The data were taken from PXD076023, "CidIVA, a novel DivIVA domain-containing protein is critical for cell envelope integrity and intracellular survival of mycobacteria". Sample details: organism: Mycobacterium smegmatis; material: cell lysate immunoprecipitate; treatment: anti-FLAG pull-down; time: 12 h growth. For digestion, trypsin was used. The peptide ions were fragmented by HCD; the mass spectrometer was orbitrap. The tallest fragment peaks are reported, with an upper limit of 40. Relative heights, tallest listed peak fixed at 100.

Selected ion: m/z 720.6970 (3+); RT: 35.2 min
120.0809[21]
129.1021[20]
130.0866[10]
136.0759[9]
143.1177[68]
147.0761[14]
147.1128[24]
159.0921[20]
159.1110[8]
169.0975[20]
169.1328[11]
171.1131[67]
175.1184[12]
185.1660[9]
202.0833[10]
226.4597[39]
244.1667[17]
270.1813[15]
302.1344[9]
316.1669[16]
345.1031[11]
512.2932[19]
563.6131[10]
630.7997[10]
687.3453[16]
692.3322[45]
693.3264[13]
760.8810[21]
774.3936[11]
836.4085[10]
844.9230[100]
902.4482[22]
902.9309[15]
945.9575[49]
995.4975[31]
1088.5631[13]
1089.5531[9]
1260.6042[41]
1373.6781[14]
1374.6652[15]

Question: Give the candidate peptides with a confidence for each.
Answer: AVVSDPAFIGDGEKFDVHTR
Probability correct: 99%

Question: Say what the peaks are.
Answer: 175.1184 (y1), 512.2932 (y4), 774.3936 (y6), 1088.5631 (y9), 1260.6042 (y11), 630.7997 (y11++), 1373.6781 (y12), 687.3453 (y12++), 760.8810 (y13++), 844.9230 (y15++), 902.4482 (y16++), 945.9575 (y17++), 995.4975 (y18++), 171.1131 (b2), 270.1813 (b3), 836.4085 (y15-NH3++), 143.1177 (a2), 169.0975 (int(PA)), 302.1344 (int(VSD)), 316.1669 (int(PAF)), 120.0809 (Imm-F)